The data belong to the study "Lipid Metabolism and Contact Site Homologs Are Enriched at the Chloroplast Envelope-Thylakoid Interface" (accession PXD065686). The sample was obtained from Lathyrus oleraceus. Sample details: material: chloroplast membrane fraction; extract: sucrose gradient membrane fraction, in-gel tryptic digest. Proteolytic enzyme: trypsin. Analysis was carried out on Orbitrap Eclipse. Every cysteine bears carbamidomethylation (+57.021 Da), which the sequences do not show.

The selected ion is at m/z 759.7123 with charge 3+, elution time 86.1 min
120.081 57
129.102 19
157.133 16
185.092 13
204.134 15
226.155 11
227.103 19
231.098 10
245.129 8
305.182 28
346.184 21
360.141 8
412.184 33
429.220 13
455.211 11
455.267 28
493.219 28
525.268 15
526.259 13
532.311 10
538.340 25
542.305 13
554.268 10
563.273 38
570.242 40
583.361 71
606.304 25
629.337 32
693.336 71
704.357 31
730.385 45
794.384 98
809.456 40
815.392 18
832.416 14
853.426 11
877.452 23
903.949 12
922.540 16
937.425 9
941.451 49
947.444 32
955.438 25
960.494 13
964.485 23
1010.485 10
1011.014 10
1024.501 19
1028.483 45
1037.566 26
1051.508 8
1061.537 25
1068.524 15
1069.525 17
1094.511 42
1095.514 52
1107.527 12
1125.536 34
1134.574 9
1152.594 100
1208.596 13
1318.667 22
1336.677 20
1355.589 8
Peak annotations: 120.081 imm(F), 185.092 PS internal, 226.155 b2, 227.103 PE internal, 245.129 PF internal, 346.184 y3, 429.220 y4-64, 455.211 PEID internal, 455.267 PPFI internal, 493.219 y4, 542.305 y5-64, 554.268 y10-18(2+), 563.273 y10(2+), 570.242 PEIDD internal, 583.361 b5, 606.304 y5, 629.337 y6-64, 693.336 y6, 730.385 y7-64, 794.384 y7, 809.456 b7, 877.452 y8-64, 922.540 b8, 941.451 y8, 964.485 y9-64, 1028.483 y9, 1037.566 b9, 1061.537 y10-64, 1107.527 y10-18, 1125.536 y10, 1134.574 b10-18, 1152.594 b10, 1318.667 b12-18, 1336.677 b12, 1355.589 y12
Candidate peptides:
- KPPFIPEIDDPSFTSLM(ox)GNR, 99%
PTMs: oxidation on M17 | Formula: C102H157N25O32S | Precursor mass error: +0.2 ppm | Matched intensity: 67% | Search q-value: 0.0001 | Protein's organism: Pisum sativum | Residues whose order the peaks leave open: K1-P2, P3-I5, P6-E7, G18-R20